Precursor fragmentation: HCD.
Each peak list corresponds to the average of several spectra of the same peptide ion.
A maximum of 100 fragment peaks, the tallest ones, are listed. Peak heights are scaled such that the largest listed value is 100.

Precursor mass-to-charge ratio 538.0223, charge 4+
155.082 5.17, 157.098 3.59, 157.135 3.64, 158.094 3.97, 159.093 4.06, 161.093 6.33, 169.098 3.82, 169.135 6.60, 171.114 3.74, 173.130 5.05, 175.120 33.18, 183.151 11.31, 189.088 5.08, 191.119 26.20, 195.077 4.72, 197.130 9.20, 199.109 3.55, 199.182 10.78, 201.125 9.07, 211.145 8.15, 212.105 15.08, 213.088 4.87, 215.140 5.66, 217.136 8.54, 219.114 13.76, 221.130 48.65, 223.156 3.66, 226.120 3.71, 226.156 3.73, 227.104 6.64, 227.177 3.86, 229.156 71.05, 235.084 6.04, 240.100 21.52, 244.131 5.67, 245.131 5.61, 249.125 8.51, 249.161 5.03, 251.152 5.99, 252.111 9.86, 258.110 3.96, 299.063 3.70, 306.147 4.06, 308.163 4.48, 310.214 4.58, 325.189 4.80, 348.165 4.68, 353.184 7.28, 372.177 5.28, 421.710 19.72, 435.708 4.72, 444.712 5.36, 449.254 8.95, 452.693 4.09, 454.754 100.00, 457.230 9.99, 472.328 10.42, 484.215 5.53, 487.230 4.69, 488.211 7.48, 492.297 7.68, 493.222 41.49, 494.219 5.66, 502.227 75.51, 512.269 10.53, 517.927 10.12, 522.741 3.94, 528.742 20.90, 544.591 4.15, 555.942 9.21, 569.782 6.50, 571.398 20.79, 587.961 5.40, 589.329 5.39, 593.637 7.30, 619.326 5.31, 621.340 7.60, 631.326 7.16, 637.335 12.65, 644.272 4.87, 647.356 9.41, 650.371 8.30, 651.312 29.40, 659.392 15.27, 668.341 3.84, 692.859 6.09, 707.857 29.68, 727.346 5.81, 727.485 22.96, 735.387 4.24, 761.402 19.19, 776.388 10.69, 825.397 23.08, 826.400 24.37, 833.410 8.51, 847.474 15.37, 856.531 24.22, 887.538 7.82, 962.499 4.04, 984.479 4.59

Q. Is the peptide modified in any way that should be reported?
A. No.

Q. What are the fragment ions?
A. 175.120 y1, 589.329 y5, 454.754 y7^2+, 512.269 y8^2+, 569.782 y9^2+, 651.312 y10^2+, 707.857 y11^2+, 776.388 y12^2+, 517.927 y12^3+, 833.410 y13^2+, 555.942 y13^3+, 593.637 y14^3+, 631.326 y15^3+, 258.110 b2, 735.387 b6, 158.094 y1-NH3, 240.100 b2-H2O, 353.184 b3-H2O

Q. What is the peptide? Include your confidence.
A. EQLLNHLYDDYRVVTDR (confident)

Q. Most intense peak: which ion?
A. m/z 454.754 is y7^2+: the last 7 residues (YRVVTDR), charge 2+.

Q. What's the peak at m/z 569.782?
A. At m/z 569.782 the ion is y9^2+, which denotes the last 9 residues (DDYRVVTDR), charge 2+.

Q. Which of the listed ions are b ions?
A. b2 and b6.

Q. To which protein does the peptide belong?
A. Transcriptional regulatory protein BaeR (baeR, P69228), residues 183 to 199.